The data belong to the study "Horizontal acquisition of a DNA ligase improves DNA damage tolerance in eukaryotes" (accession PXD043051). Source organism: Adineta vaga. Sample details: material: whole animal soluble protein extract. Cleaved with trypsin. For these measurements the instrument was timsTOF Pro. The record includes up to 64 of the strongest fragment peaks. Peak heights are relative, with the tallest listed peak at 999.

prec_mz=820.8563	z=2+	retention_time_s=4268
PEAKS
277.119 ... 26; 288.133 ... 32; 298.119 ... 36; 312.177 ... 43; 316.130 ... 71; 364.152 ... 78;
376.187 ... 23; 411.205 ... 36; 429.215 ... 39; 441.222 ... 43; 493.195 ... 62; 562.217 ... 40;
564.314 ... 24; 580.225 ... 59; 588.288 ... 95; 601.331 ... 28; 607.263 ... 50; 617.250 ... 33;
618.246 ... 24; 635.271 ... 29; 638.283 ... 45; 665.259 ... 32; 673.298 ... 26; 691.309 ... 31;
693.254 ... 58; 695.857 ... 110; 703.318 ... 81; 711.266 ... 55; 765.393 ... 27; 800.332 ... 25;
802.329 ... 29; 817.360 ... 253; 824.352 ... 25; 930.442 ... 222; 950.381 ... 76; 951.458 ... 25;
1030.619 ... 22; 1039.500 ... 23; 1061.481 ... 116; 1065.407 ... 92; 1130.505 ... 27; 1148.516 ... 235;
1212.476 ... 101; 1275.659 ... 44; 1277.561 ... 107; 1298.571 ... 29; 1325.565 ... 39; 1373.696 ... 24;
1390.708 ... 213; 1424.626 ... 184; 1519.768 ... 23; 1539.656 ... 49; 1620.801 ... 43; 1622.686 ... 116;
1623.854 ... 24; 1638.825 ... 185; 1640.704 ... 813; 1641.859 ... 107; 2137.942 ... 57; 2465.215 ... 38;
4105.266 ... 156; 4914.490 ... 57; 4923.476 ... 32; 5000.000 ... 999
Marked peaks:
607.263 → y5
950.381 → y8
1065.407 → y9
1212.476 → y10
1325.565 → y11
316.130 → b2
429.215 → b3
691.309 → b5
298.119 → b2-H2O
411.205 → b3-H2O
673.298 → b5-H2O
288.133 → a2
Interpretation: EWIFDMPDGQSC[Carbamidomethyl]R (0.90)
Calculated mass: 1639.6759 Da; Error: +13.5 ppm; Precursor neutral mass: 1639.698 Da; Residues whose order the peaks leave open: E1-W2, M6-D8, G9-R13